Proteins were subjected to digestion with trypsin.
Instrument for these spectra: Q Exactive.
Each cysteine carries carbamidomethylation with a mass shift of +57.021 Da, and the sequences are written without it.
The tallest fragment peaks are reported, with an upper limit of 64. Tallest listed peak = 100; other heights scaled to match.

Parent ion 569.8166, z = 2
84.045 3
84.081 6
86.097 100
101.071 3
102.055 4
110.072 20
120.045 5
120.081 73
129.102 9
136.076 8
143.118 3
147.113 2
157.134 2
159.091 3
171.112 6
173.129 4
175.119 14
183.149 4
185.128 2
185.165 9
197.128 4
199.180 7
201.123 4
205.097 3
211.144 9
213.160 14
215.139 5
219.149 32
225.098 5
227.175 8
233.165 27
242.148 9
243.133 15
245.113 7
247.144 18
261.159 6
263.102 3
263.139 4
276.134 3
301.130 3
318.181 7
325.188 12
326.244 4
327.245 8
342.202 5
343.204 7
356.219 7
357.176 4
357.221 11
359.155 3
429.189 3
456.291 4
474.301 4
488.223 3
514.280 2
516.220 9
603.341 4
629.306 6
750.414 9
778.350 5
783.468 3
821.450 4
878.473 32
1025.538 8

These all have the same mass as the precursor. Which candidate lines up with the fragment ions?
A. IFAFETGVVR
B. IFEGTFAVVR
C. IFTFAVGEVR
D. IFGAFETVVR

The peptide is IFGAFETVVR (D).

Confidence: 99%
Annotation: 84.05 [imm E-H2O] | 86.10 [imm L/I] | 102.06 [imm E] | 120.08 [imm F] | 173.13 [TV-CO internal] | 175.12 [y1] | 201.12 [TV internal] | 205.10 [FG internal] | 233.17 [a2] | 261.16 [b2] | 276.13 [FGA internal] | 318.18 [b3] | 456.29 [y4-H2O] | 474.30 [y4] | 603.34 [y5] | 750.41 [y6] | 821.45 [y7] | 878.47 [y8] | 1025.54 [y9]